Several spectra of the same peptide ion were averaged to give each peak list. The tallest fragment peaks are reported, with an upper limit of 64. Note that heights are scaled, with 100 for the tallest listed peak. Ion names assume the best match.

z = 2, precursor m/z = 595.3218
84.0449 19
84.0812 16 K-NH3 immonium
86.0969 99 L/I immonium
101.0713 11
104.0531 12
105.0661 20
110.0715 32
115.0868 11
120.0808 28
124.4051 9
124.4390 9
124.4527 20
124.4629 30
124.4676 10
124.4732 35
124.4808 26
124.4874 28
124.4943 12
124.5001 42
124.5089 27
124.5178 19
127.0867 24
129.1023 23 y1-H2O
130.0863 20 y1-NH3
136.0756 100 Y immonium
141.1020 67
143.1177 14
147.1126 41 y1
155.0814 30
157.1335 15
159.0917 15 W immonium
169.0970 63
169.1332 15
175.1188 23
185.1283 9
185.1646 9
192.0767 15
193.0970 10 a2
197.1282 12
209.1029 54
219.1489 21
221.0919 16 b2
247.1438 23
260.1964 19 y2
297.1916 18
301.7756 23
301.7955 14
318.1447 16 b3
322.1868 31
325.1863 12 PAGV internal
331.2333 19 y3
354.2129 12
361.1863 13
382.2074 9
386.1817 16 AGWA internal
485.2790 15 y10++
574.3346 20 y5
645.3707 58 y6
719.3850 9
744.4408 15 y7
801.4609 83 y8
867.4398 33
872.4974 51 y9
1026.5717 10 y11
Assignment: YGPAGVAGWAIK [99%]
PTMs: none
Formula: C57H84N14O14
Monoisotopic mass: 1188.6291 Da
Species: Escherichia coli
Order taken from the database: G8-W9

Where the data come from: organism=Escherichia coli. Ion dissociation was performed by HCD.